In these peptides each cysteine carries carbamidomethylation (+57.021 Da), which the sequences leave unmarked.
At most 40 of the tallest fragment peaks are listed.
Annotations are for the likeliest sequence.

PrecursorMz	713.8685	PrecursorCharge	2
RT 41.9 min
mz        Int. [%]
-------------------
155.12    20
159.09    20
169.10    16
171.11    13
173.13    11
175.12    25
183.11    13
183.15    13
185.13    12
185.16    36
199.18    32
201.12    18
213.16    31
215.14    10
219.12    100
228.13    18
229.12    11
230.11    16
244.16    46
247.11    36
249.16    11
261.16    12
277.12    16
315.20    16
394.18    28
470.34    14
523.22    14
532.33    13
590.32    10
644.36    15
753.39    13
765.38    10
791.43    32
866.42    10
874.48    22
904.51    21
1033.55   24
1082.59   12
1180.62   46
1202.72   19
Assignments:
y2	244.16
y3	315.20
y6	644.36
y7	791.43
y8	904.51
y9	1033.55
y10	1180.62
b2	247.11
b3	394.18
b4	523.22
b2-CH4SO	183.11
a2	219.12
int. AP	169.10
int. IA	185.13
int. DI-CO	201.12
int. DI	229.12
int. LF	261.16
int. FE	277.12
Best candidate: M[Oxidation]VFELFTDIAPK [99%]
Elemental formula: C67H103N13O19S | Mass error: +0.7 ppm | Matched intensity: 56% | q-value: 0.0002 | Neutral mass: 1425.722 Da | Residues whose order the peaks leave open: M1-V2, T7-I9, P11-K12

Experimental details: Material from Nicotiana benthamiana was analysed. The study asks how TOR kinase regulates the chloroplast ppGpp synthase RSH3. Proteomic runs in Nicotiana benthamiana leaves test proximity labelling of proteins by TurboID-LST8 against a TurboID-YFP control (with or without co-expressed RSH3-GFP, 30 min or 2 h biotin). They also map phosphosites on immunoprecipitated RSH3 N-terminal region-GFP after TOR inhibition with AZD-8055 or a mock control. Sample conditions: material: leaf; treatment: biotin labelling; time: 2 h; extract: streptavidin enrichment of biotinylated proteins. Proteins were subjected to digestion with trypsin. Fragmentation was carried out by HCD, with Q Exactive as the instrument.